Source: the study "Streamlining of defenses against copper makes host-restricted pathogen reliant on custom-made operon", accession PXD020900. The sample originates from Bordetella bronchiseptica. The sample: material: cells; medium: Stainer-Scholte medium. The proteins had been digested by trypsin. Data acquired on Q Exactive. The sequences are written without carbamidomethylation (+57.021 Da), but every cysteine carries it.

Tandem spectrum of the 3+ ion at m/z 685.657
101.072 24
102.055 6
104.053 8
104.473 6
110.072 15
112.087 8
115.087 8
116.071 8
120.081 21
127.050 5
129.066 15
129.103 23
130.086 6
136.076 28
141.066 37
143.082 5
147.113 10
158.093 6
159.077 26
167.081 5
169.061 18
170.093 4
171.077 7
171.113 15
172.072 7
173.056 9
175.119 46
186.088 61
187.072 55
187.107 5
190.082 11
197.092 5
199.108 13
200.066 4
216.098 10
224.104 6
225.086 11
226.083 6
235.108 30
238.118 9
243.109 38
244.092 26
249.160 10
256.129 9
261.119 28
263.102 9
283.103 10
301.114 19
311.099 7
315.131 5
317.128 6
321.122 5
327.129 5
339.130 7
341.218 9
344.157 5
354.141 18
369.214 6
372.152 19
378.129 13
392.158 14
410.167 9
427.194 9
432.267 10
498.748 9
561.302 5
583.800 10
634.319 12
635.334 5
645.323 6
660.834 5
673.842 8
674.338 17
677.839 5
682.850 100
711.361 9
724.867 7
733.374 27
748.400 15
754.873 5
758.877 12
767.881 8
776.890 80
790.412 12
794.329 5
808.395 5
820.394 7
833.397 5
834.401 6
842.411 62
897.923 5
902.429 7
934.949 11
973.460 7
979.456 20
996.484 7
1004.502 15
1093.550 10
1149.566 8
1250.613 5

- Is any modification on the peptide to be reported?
  No.

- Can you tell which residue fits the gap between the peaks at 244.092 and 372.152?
  The distance between the peaks is 128.060, which fits the residue mass of glutamine (Q), 128.059.

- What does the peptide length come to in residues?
  Residue count: 19.

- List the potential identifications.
  ADGQMSTPTGIGNYTETRR (almost certain)

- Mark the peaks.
  175.119 -> y1 +R; 432.267 -> y3 +TR; 996.484 -> y8; 498.748 -> y8²⁺; 583.800 -> y10²⁺ +GI; 634.319 -> y11²⁺ +T; 682.850 -> y12²⁺ +P; 733.374 -> y13²⁺ +T; 776.890 -> y14²⁺ +S; 842.411 -> y15²⁺ +M; 934.949 -> y17²⁺ +GQ; 187.072 -> b2 +AD; 244.092 -> b3 +G; 372.152 -> b4 +Q; 158.093 -> y1-NH3; 808.395 -> y6-NH3; 979.456 -> y8-NH3; 1149.566 -> y10-NH3; 1250.613 -> y11-NH3; 673.842 -> y12-H2O²⁺; 674.338 -> y12-NH3²⁺; 724.867 -> y13-NH3²⁺; 767.881 -> y14-H2O²⁺; 833.397 -> y15-H2O²⁺; 897.923 -> y16-NH3²⁺; 169.061 -> b2-H2O; 226.083 -> b3-H2O; 354.141 -> b4-H2O; 159.077 -> a2; 216.098 -> a3; 344.157 -> a4; 171.113 -> internal GI; 172.072 -> internal GN; 173.056 -> internal DG; 186.088 -> internal GQ; 199.108 -> internal TP; 238.118 -> internal PTG-H2O; 256.129 -> internal PTG; 301.114 -> internal DGQ; 317.128 -> internal GQM; 369.214 -> internal PTGI; 101.072 -> imm Q; 102.055 -> imm E; 104.053 -> imm M; 112.087 -> imm R-NH3; 136.076 -> imm Y

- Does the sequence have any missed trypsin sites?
  1; cleavage was missed after R18.

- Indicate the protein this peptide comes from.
  TonB-dependent vitamin B12 receptor (L490_4280, A0ABR4RIZ5), residues 332 to 350.

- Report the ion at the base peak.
  The peak at m/z 682.850 comes from y12²⁺, that is, the last 12 residues (PTGIGNYTETRR), charge 2+.